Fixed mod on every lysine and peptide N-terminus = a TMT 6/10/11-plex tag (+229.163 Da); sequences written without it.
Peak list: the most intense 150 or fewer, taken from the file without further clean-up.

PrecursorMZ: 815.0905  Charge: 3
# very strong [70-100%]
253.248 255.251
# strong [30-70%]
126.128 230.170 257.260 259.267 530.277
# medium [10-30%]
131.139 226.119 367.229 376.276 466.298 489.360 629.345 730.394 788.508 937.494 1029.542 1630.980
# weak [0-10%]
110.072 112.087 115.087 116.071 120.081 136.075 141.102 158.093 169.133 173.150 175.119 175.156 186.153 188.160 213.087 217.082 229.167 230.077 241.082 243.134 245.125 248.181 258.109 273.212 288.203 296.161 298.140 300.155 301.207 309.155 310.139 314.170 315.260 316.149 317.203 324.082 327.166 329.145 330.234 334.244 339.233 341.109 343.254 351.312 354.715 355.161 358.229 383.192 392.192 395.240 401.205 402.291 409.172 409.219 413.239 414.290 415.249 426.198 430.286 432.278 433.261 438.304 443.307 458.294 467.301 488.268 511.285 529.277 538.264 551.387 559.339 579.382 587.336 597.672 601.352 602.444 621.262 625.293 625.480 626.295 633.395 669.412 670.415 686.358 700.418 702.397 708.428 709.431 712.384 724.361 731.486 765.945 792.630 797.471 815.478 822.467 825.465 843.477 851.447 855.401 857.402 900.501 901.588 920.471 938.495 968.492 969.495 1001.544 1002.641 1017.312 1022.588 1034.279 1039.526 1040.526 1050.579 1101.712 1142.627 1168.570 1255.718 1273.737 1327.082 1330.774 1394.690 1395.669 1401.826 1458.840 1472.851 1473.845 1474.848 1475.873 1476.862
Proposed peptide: HVIENDLPQEALMVSEFSR
Match probability: 99%
Calculated monoisotopic mass: 2442.2416 Da
Precursor mass error: +3.3 ppm
Matched intensity: 31%
Protein: Gfo/Idh/MocA-like oxidoreductase N-terminal domain-containing protein (KIW84_012615, A0A9D5GWY1)
Protein's organism: Pisum sativum
Measured neutral mass: 2442.250 Da
Ion assignments: 110.072 = immonium H, 112.087 = immonium R-NH3, 120.081 = immonium F, 126.128 = reporter, 131.139 = reporter, 158.093 = y1-NH3, 175.119 = y1, 230.170 = whole tag, 245.125 = y2-NH3, 339.233 = a1, 354.715 = b4^2+, 367.229 = b1, 392.192 = y3-NH3, 409.219 = y3, 438.304 = a2, 466.298 = b2, 467.301 = b2 isotope, 538.264 = y4, 551.387 = a3, 579.382 = b3, 625.293 = y5, 626.295 = y5 isotope, 629.345 = b9-H2O^2+, 708.428 = b4, 709.431 = b4 isotope, 724.361 = y6, 822.467 = b5, 851.447 = b13-H2O^2+, 855.401 = y7, 920.471 = b6-NH3, 937.494 = b6, 938.495 = b6 isotope, 968.492 = y8, 969.495 = y8 isotope, 1022.588 = a7, 1039.526 = y9, 1040.526 = y9 isotope, 1050.579 = b7, 1168.570 = y10
Likely co-fragmented peptide: AGGDVTLGELLK (2+), giving 358.229 = b2, 376.276 = y1, 415.249 = b3, 489.360 = y2, 530.277 = b4, 602.444 = y3, 730.394 = b6, 731.486 = y4, 788.508 = y5, 843.477 = b7, 900.501 = b8, 901.588 = y6, 1002.641 = y7, 1029.542 = b9, 1101.712 = y8, 1142.627 = b10, 1330.774 = y11

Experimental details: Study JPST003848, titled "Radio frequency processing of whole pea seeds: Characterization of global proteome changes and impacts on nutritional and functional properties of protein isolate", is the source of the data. The sample was obtained from Lathyrus oleraceus subsp. oleraceus. Protein isolate from pea seeds, TMT labelling, fractionation into 8 fractions per plex, LC-MS/MS on Q Exactive. Sample details: material: seed protein isolate. Peptides were produced with trypsin as the protease. These spectra were measured on Q Exactive.